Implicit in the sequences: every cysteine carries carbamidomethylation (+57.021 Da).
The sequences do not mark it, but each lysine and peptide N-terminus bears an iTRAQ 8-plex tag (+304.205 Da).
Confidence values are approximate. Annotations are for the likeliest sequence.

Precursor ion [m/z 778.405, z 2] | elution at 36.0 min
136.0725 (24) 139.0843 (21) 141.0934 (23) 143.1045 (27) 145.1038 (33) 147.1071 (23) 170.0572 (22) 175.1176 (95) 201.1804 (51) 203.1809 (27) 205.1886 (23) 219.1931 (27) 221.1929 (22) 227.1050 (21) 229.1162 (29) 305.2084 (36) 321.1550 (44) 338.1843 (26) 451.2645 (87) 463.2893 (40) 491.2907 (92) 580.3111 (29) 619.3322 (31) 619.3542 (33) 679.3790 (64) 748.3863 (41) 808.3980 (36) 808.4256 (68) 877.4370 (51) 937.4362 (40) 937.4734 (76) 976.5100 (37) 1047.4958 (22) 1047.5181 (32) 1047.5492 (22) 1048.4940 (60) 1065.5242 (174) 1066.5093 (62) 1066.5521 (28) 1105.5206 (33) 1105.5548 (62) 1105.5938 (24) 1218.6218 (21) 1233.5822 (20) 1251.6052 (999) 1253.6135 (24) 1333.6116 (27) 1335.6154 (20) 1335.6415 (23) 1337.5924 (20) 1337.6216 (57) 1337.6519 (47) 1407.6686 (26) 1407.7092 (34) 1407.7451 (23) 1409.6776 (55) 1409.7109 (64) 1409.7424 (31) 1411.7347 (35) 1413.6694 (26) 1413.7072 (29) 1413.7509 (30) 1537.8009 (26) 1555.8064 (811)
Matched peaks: 175.1176 -> y1, 321.1550 -> y2-NH3, 338.1843 -> y2, 451.2645 -> y3, 463.2893 -> a1, 491.2907 -> b1, 580.3111 -> y4, 619.3542 -> b2, 679.3790 -> y5, 748.3863 -> b3, 808.4256 -> y6, 877.4370 -> b4, 937.4734 -> y7, 976.5100 -> b5, 1047.5181 -> y8-H2O, 1048.4940 -> y8-NH3, 1065.5242 -> y8, 1105.5548 -> b6, 1218.6218 -> b7, 1555.8064 -> prec
Ranked matches:
1) WQEEVELYR	high
Modified residues: only the fixed ones | Formula: C64[13C]7H106N17[15N]O21 | Share of listed intensity explained: 46% | Taxon: Felis catus | Observed mass: 1554.795 Da

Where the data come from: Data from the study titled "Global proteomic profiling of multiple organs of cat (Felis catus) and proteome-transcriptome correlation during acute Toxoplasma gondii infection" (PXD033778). The biological material was derived from Felis catus. Sample conditions: time: 7 days post-infection. The digest was prepared with trypsin. Acquired on TripleTOF 5600.